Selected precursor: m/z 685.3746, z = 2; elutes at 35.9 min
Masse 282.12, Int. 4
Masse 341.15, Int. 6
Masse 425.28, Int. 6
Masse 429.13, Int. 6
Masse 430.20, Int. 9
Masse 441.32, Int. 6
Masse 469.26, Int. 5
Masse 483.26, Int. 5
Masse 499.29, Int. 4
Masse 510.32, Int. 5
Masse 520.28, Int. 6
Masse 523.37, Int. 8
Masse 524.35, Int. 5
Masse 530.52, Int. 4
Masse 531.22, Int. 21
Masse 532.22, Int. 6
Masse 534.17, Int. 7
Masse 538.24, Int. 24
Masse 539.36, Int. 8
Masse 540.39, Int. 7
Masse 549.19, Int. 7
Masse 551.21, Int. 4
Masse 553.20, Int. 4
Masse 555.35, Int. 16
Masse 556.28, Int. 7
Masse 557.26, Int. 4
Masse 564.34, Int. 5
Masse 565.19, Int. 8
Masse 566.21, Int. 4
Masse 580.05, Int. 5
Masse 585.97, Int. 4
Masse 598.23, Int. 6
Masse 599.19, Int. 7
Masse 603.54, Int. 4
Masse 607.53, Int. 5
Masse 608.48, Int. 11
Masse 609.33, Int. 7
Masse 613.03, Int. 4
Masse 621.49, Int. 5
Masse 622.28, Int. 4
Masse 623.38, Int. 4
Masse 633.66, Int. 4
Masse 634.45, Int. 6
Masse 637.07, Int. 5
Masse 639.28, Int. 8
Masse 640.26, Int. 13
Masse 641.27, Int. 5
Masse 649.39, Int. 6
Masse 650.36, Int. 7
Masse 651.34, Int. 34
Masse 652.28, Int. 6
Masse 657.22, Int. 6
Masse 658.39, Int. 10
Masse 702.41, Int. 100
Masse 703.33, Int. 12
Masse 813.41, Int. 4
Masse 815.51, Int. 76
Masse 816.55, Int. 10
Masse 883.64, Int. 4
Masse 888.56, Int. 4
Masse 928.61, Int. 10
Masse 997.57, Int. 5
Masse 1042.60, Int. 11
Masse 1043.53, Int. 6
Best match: GAAQNIIPSATGAAK
Reliability: almost certain
Alternative assignments: none found
Modified residues: none
Formula: C58H100N18O20
Calculated mass: 1368.7361 Da
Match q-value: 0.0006
Stretches of unproven order: G1-Q4, P8-K15
Assigned peaks: y8 702.41, y9 815.51, b7-NH3 651.34, b6-NH3 538.24, b6 555.35, y8 13C 703.33, y11 1042.60, y9 13C 816.55, y10 928.61, y5-NH3 430.20, b6-NH3 13C 539.36, b7-H2O 650.36, b6 13C 556.28, b7-NH3 13C 652.28, b5-NH3 425.28, y11 13C 1043.53

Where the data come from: The sample was prepared from Trypanosoma cruzi Dm28c. Recorded for this sample: strain: Dm28c; genotype: wild type. Proteins were proteolysed with trypsin. The instrument used was LTQ Orbitrap XL ETD. Expect fragment mass errors of up to 0.5 m/z.